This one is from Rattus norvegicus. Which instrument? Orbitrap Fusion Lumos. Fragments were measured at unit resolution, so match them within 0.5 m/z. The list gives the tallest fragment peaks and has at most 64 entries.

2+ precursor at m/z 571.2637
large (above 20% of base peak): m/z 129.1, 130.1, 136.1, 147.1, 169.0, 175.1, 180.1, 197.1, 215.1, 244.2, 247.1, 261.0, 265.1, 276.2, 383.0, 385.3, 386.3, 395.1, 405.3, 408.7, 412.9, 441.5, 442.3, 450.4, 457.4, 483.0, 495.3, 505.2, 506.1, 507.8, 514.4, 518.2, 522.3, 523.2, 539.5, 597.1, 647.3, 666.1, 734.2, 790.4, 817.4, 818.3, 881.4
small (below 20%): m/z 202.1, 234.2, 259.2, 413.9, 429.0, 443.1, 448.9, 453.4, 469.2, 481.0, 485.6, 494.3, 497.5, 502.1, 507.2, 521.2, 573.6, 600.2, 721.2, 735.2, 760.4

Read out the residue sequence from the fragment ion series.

The neutral mass of the precursor (m/z 571.2637, 2+) is 1140.513 Da.

y series, reading in from the C-terminus, initial value water plus a proton (19.018):
y1 175.1: +156.1 = R
y2 276.2: +101.1 = T
y3 405.3: +129.1 = E
y4 518.2: +112.9 = L/I
y5 647.3: +129.1 = E
y6 734.2: +86.9 = S
y7 881.4: +147.2 = possibly F, or M(+15.99)
From the last y ion to the intact peptide (MH+): 260.1 = possibly E + M, or F + L/I, or L/I + M(+15.99), or P + Y

The b ions, taken from the N-terminus, build up from a proton (1.007):
b2 261.0: +260.0 = possibly E + M, or F + L/I, or L/I + M(+15.99), or P + Y
b ion 495.3: +234.3 = an unresolved gap

These steps get as far as <260.0><147.2>SELETR, leaving the gaps open. Read L as L or I.

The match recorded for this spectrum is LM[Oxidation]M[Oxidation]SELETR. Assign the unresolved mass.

The gap of 260.0 is LM[Oxidation], calculated 260.119.
The gap of 147.2 is M[Oxidation], calculated 147.035.
The whole peptide comes to 1140.515 Da, against 1140.513 measured.

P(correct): 99%
What each peak is: y1 175.1 | y2-NH3 259.2 | b2 261.0 | y2 276.2 | y3 405.3 | y7++ 441.5 | b4 495.3 | y4 518.2 | y5 647.3 | y6 734.2 | y6 M+1 735.2 | y7 881.4